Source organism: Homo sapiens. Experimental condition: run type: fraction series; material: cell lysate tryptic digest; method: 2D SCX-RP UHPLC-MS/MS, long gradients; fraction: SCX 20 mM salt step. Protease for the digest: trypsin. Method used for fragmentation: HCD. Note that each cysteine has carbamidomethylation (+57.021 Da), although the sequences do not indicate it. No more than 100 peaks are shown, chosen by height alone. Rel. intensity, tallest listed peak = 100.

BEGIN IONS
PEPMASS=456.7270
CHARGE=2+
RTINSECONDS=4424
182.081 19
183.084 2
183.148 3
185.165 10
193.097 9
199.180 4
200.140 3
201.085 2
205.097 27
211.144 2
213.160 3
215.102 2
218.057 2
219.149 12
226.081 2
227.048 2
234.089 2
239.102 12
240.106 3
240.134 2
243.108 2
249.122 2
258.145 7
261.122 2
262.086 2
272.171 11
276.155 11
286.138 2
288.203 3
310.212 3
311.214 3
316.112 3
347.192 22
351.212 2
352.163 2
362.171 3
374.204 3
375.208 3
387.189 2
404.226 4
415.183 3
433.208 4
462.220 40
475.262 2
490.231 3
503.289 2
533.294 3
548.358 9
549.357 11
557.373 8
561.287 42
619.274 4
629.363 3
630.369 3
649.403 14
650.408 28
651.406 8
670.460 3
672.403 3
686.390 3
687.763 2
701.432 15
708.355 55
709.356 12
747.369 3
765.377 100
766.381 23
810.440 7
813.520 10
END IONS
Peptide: FGFVDAQ[Deamidated]K
Confidence: secure, 99%
Elemental formula: C43H61N9O13; Mass error: +0.6 ppm; Backbone bonds with an ion: 6 of 7; Taxon: Homo sapiens; Residues the ladder does not order: Q7-K8
Peaks accounted for:
201.085,internal AQ[Deamidated]
205.097,b2
215.102,internal VD
258.145,y2-H2O
276.155,y2
286.138,internal VDA
316.112,internal DAQ[Deamidated]
347.192,y3
352.163,b3
362.171,internal FVD
415.183,internal VDAQ[Deamidated]
433.208,internal FVDA
462.220,y4
561.287,y5
708.355,y6
709.356,y6 isotope
747.369,y7-H2O
765.377,y7
766.381,y7 isotope